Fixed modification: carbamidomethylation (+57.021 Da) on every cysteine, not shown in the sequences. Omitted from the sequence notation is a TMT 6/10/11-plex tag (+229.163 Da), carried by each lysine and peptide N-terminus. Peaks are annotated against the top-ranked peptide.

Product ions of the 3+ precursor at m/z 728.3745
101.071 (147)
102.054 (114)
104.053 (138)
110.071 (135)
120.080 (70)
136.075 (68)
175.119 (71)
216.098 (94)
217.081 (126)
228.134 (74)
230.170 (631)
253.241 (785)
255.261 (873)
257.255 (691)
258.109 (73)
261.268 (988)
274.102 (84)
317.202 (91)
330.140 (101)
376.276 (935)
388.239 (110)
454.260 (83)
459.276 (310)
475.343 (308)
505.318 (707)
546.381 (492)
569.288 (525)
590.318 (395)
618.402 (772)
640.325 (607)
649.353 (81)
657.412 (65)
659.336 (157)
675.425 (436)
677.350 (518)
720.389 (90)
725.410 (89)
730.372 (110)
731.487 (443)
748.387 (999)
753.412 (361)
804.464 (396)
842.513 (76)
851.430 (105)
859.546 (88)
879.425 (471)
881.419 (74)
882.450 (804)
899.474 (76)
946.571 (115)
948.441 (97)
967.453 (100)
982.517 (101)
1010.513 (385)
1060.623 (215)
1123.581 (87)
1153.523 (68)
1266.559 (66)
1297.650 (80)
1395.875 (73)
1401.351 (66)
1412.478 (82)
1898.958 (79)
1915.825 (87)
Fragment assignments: 376.28 [y1]; 475.34 [y2]; 546.38 [y3]; 675.43 [y4]; 804.46 [y5]; 317.20 [b1]; 388.24 [b2]; 459.28 [b3]; 590.32 [b4]; 677.35 [b5]; 748.39 [b6]; 879.43 [b7]; 1266.56 [b11]; 657.41 [y4-H2O]; 659.34 [b5-H2O]; 730.37 [b6-H2O]; 948.44 [b8-H2O]; 649.35 [a5]; 720.39 [a6]; 851.43 [a7]; 274.10 [internal-SEG]; 102.05 [imm. E]; 104.05 [imm. M]; 230.17 [intact tag]
Peptide call: SAAMSAMSEGNLEEAVK (very strong)
Calculated monoisotopic mass: 2182.1016 Da
Precursor error: +0.1 ppm
Source protein: Suppressor of tumorigenicity protein 13 (MGAL_10B089954, A0A8B6DGK3)
Organism: Mytilus galloprovincialis

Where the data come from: Source organism: Mytilus galloprovincialis. Conditions of this sample: run type: fraction series; material: gills; mixed conditions: control, solvent control (acetone) and TDCPP 10 µg/L at 7 and 28 days; extract: high pH reversed-phase peptide fraction; fraction: fraction 4. Enzyme: trypsin. MS/MS acquired on LTQ Orbitrap Elite.